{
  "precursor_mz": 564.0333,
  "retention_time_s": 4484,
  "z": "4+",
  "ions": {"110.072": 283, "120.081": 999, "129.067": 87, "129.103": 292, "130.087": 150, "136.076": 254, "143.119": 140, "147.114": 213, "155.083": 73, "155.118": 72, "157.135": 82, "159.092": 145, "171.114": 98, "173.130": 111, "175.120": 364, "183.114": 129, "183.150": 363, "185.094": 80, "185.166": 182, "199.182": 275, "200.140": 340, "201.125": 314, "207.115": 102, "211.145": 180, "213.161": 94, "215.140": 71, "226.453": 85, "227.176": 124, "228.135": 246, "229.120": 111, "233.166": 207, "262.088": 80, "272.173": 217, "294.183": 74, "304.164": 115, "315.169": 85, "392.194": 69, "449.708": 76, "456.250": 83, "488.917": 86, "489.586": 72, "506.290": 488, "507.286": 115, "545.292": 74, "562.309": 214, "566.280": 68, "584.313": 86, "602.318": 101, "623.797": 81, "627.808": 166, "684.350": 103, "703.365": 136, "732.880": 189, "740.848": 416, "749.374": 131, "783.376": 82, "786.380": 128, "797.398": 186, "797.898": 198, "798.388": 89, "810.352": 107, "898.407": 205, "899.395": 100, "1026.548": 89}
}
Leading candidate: NLEQVVNM(ox)VLNSFQDPHPR [90%]
Mods: oxidation on M8; Chemical formula: C97H153N29O31S; Monoisotopic mass: 2252.1008 Da; Matched intensity: 31%; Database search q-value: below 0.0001; Precursor neutral mass: 2252.104 Da
Peaks accounted for:
110.072 immonium H
120.081 immonium F
175.120 y1
200.140 a2
228.135 b2
272.173 y2
315.169 int(LNS)
456.250 int(EQVV)
506.290 y4
584.313 b5
749.374 y6

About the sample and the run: Digestion enzyme: trypsin. Peptides were fragmented with HCD.